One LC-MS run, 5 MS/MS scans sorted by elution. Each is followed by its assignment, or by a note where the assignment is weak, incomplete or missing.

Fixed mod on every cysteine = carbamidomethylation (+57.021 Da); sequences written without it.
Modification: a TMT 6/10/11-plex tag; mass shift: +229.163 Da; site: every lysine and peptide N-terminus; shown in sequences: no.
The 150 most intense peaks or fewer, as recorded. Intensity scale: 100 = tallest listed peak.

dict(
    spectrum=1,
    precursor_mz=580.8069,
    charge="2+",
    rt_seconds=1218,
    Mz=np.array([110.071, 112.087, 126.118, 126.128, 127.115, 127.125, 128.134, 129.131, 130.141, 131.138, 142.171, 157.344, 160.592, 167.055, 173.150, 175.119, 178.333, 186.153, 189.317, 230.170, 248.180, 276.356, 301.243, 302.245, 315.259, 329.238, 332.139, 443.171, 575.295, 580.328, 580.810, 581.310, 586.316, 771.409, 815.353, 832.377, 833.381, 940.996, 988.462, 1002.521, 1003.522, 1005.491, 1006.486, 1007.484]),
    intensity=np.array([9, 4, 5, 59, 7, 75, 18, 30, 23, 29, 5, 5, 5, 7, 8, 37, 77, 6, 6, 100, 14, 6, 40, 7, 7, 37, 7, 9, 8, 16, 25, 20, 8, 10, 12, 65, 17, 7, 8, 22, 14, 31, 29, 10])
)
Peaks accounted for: y1 +R at 175.119, y5 at 575.295, y7 +PC at 832.377, b1 +V at 329.238, b3 +PC at 586.316, b5 +GQ at 771.409, y7-NH3 at 815.353, a1 at 301.243, p++ at 580.810, PCGQ internal at 443.171, immonium R-NH3 at 112.087, intact tag at 230.170, reporter ion at 126.118, reporter ion at 126.128, reporter ion at 127.125, reporter ion at 128.134, reporter ion at 129.131, reporter ion at 130.141, reporter ion at 131.138, a1 M+1 at 302.245, p++ M+1 at 581.310, y7 M+1 at 833.381
Possible sequences:
  VPCGQNTR - 50%
  another sequence or form - 50%
Precursor neutral mass: 1159.599 Da

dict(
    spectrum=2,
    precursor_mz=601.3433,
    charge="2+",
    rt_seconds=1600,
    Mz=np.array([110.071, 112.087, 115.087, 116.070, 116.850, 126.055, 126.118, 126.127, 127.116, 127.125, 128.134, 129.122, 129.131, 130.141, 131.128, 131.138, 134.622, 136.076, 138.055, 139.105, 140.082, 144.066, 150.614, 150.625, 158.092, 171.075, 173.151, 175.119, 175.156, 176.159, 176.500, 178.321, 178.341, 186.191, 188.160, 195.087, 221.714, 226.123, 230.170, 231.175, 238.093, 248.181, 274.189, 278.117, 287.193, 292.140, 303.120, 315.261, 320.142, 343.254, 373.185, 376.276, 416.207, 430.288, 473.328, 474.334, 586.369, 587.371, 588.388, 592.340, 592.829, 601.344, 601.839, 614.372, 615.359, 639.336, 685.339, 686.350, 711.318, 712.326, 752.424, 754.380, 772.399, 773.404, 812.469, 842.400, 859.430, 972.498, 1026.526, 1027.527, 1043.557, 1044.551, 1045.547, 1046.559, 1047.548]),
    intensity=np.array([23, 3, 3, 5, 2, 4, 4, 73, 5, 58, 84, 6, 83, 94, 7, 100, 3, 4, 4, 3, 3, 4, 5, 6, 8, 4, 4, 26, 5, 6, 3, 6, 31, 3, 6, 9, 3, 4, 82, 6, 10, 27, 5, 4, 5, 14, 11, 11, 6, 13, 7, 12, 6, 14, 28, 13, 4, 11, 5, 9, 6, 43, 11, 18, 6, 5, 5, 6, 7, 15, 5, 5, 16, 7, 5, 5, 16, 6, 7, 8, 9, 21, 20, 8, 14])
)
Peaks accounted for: none
Possible sequences: unassigned
Precursor neutral mass: 1200.672 Da

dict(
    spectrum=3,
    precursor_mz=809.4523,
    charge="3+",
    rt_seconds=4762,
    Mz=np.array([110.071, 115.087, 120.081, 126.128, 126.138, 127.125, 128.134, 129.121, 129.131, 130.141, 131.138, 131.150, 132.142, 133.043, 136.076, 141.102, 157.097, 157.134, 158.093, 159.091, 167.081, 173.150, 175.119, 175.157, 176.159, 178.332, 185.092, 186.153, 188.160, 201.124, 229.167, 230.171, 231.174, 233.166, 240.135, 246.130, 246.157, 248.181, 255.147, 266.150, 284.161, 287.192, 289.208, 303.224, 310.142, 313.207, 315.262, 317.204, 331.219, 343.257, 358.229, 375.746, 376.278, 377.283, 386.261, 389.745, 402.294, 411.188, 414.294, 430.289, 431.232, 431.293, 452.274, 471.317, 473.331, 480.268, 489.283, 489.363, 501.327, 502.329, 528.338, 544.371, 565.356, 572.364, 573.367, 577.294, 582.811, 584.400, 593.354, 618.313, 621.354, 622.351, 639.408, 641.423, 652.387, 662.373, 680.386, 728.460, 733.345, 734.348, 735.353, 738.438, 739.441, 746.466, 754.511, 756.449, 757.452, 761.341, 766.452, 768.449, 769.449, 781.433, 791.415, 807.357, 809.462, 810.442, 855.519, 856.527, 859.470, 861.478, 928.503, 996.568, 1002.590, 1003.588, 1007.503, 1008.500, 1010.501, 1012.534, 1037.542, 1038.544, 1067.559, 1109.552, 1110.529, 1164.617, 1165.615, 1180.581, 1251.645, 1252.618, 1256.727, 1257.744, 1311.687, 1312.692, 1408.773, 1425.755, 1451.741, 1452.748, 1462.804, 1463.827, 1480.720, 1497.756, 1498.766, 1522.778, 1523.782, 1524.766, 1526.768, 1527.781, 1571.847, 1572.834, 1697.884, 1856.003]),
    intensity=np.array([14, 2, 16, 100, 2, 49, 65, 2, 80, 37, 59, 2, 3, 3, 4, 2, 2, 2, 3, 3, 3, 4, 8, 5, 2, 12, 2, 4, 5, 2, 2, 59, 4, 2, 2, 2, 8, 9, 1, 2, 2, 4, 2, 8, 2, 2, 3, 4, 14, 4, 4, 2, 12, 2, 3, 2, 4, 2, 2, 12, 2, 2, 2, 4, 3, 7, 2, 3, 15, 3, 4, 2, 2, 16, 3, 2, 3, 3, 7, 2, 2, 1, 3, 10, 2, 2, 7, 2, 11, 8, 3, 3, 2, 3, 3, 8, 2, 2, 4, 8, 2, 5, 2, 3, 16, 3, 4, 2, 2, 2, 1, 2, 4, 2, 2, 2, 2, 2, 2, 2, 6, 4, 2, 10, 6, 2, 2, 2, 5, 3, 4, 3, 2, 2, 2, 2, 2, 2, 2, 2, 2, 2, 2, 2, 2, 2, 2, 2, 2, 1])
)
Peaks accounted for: none
Possible sequences: not identified
Precursor neutral mass: 2425.335 Da

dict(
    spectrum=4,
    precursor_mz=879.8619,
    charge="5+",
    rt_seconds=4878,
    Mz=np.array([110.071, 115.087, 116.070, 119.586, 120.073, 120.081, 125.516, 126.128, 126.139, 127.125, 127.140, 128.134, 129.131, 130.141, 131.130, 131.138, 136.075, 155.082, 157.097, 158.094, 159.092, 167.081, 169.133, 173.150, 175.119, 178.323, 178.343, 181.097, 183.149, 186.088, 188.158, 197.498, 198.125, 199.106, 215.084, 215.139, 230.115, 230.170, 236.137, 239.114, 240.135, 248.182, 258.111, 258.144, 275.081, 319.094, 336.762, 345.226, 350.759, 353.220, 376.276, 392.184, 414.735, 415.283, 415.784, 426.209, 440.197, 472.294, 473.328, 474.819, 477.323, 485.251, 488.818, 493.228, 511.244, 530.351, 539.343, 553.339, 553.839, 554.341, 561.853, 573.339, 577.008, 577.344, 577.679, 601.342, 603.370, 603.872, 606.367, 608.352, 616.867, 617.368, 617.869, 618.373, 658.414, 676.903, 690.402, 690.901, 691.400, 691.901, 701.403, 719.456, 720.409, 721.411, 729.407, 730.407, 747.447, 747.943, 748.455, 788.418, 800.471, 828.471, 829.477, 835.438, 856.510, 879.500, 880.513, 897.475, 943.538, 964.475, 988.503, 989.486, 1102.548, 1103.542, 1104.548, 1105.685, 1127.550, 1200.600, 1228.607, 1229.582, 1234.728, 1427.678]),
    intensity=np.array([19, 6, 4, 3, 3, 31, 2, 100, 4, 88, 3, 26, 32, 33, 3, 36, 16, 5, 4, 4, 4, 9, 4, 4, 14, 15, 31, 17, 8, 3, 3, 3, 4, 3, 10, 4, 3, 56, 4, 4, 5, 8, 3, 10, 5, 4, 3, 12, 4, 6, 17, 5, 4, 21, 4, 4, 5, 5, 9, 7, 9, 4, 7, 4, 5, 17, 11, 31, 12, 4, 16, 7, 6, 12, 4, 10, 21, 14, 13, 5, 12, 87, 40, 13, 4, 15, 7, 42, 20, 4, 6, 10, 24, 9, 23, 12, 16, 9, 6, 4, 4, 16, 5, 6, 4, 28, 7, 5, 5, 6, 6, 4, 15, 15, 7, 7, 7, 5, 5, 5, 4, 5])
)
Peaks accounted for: y1 +R at 175.119, y3 +GL at 345.226, y5 +VE at 573.339, y6 +F at 720.409, y7 +D at 835.438, y8 +E at 964.475, y9 +Y at 1127.550, y10 +T at 1228.607, y12 +QA at 1427.678, b2++ +KI at 350.759, b3++ +E at 415.283, b4++ +F at 488.818, b5 +E at 1105.685, b5++ at 553.339, b6++ +Q at 617.368, b7++ +F at 690.901, b8++ +L at 747.447, y1-NH3 at 158.094, b6-H2O++ at 608.352, immonium F at 120.081, immonium Y at 136.075, intact tag at 230.170, reporter ion at 126.128, reporter ion at 127.125, reporter ion at 128.134, reporter ion at 129.131, reporter ion at 130.141, reporter ion at 131.138, b3++ M+1 at 415.784, b5++ M+1 at 553.839, b5++ M+2 at 554.341, b6++ M+1 at 617.869, b6++ M+2 at 618.373, b7++ M+1 at 691.400, b7++ M+2 at 691.901, y6 M+1 at 721.411, b8++ M+1 at 747.943
Possible sequences:
  KIEFEQFLPM[+15.9949]MQAISNNKDQATYEDFVEGLR - 50%
  KIEFEQFLPMM[+15.9949]QAISNNKDQATYEDFVEGLR - 50%
These differ only in where the modification sits.
Organism: Homo sapiens; Precursor neutral mass: 4394.273 Da
Likely co-fragmented peptide: ELEQVCNPIISGLYQGAGGPGPGGFGAQGPK, charge 4, m/z 879.21; its peaks: y1 at 376.276, y2 at 473.328, y3 at 530.351, b3 at 601.342, y4 at 658.414, b4 at 729.407, b5 at 828.471, b6 at 988.503, b7 at 1102.548

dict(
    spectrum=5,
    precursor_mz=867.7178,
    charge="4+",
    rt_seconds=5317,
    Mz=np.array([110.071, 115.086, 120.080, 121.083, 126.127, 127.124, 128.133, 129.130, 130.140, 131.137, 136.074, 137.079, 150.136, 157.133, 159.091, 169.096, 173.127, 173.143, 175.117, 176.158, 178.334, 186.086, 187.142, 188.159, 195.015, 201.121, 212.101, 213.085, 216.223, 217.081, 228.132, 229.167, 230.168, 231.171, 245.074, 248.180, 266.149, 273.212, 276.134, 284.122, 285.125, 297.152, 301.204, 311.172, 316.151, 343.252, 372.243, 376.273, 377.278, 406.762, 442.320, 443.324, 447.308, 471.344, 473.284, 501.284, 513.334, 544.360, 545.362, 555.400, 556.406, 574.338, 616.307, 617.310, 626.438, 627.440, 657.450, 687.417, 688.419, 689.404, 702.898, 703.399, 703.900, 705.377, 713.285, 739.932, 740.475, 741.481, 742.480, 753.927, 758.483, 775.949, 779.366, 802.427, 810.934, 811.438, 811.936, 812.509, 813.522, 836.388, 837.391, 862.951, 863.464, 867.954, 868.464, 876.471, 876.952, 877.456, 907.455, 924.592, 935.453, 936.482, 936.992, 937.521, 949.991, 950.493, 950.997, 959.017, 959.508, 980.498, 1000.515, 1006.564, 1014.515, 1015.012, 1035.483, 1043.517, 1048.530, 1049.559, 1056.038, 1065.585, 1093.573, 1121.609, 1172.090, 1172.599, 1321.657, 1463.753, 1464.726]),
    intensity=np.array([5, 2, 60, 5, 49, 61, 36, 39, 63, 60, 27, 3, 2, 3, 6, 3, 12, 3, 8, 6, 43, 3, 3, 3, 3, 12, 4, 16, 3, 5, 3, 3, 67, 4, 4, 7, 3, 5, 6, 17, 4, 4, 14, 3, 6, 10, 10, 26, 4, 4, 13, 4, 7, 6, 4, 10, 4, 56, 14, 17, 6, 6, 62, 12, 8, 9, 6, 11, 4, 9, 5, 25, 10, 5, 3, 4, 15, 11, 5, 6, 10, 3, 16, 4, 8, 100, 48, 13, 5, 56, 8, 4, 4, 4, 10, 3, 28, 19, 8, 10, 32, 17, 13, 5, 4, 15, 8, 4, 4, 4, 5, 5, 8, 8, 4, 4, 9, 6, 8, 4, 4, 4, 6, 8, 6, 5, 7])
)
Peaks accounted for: y1 +K at 376.273, y2 +A at 447.308, y3 +P at 544.360, y4 +L at 657.450, y5 +T at 758.483, b1 +L at 343.252, b2 +V at 442.320, b3 +I at 555.400, b4 +A at 626.438, b5 +N at 740.475, b7 +AL at 924.592, p-NH3++++ at 863.464, APD internal at 284.122, immonium F at 120.080, immonium Y at 136.074, intact tag at 230.168, reporter ion at 126.127, reporter ion at 127.124, reporter ion at 128.133, reporter ion at 129.130, reporter ion at 130.140, reporter ion at 131.137, immonium F M+1 at 121.083, immonium Y M+1 at 137.079, intact tag M+1 at 231.171, APD internal M+1 at 285.125, y1 M+1 at 377.278, b2 M+1 at 443.324, y3 M+1 at 545.362, b3 M+1 at 556.406, b5 M+1 at 741.481, b5 M+2 at 742.480
Possible sequences:
  LVIANALTEDEGDYVFAPDAYNVTLPAK - 90%
Monoisotopic mass: 3466.8277 Da; Precursor mass error: +4.1 ppm; Share of listed intensity explained: 43%; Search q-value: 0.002; Organism: Homo sapiens; Precursor neutral mass: 3466.842 Da; Order not shown by the fragments: A6-L7, T8-V23

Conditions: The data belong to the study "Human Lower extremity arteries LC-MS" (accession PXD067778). Material from Homo sapiens was analysed. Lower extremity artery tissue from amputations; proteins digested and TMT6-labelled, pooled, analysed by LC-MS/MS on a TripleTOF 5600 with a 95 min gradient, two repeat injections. The sample: material: lower extremity artery. Enzyme: trypsin. The peptide ions were fragmented by HCD; the mass spectrometer was TripleTOF 5600.